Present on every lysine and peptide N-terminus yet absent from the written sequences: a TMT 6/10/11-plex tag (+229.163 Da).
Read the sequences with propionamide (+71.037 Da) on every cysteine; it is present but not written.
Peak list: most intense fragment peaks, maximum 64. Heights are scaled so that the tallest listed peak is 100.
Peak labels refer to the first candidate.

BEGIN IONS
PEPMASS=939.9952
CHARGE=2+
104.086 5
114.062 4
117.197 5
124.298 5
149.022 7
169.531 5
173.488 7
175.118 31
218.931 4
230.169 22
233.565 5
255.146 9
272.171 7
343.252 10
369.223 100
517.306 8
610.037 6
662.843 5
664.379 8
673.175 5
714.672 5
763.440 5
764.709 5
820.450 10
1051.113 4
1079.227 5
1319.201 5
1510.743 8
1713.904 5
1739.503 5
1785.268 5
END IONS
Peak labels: 369.22 [y3], 175.12 [y1], 230.17 [tag ion], 343.25 [b1], 820.45 [b5], 255.15 [y2-NH3], 517.31 [b2], 1510.74 [b11], 664.38 [b3], 272.17 [y2], 763.44 [b4]
What it could be: {"LCFVGLMSMIDPPR": "confident, 99%"}
Chemical formula: C81[13C]4H140N19[15N]O21S3; Monoisotopic mass: 1877.9769 Da; Bond coverage: 8 of 13; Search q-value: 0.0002; Order not fixed by the main ion series: L6-D11

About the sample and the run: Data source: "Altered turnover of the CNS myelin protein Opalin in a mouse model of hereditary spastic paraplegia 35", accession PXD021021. This sample is of Mus musculus origin. Sample conditions: material: brain myelin; mixed conditions: wild type and FA2H knockout at 6, 13 and 17 months. The peptides come from proteins digested with trypsin. The peptides were measured on LTQ Orbitrap Velos. The peak lists were processed by MaxQuant, which moves fragments of known charge to their 1+ m/z.